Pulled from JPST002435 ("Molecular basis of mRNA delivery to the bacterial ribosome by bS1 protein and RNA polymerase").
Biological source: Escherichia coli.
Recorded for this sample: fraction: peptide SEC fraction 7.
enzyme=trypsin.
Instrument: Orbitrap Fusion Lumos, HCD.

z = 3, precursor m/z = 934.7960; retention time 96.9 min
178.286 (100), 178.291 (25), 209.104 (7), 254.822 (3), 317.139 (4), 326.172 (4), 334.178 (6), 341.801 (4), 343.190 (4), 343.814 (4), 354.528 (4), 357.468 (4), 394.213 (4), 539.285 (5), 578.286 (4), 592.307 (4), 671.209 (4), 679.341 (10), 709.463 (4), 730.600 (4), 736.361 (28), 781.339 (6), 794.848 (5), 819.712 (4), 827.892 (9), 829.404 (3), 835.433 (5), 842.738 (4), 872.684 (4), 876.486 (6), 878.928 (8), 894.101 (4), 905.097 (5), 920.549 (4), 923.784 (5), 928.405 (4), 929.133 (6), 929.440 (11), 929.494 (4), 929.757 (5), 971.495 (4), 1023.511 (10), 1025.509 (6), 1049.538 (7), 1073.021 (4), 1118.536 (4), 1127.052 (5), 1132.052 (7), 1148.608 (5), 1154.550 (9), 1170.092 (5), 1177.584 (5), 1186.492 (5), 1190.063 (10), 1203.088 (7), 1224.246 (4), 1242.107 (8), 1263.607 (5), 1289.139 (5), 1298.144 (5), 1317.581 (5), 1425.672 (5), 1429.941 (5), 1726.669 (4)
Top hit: GYLMSGDLVIVTQGDVMSTVGSTNTTR
Confidence: high, 90%
Mods: none
Formula: C117H196N32O43S2
Precursor error: +3.1 ppm
Intensity explained: 21%
Bonds covered: 10 of 26
Protein: Pyruvate kinase II (pykA, P21599)
Location: 449-475
Species: Escherichia coli
Observed mass: 2801.366 Da
Fragment ions:
y7 736.361
y10 1023.511
y6 679.341
y11 1154.550
y16++ 827.892
b10 1049.538
b3 334.178
b11 1148.608
y8 835.433
y14 1425.672
y5 592.307